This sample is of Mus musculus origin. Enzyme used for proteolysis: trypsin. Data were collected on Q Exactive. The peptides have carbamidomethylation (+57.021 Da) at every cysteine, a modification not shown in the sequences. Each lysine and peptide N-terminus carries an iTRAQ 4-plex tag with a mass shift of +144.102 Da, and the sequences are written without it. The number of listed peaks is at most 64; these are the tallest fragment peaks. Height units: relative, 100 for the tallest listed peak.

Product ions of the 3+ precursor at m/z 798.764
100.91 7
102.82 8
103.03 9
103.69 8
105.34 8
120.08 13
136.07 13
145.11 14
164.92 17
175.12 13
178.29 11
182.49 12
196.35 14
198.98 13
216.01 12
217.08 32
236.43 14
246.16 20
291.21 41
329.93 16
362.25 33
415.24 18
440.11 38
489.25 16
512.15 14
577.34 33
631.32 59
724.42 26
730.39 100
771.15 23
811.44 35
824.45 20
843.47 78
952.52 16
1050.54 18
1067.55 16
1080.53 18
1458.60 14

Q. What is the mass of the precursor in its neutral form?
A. Evaluating 3 × (m/z − 1.00728) gives 2393.270 Da.

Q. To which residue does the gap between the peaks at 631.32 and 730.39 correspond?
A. The two peaks differ by 99.07; this matches valine (V), residue mass 99.07.

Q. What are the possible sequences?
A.
* AQASEVLLEELQQSFSQAK (99%)

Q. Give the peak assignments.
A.
291.21	y1
362.25	y2
577.34	y4
724.42	y5
811.44	y6
415.24	b3
631.32	b5
730.39	b6
843.47	b7
1050.54	y8-NH3
217.08	internal SE
120.08	imm. F
145.11	tag ion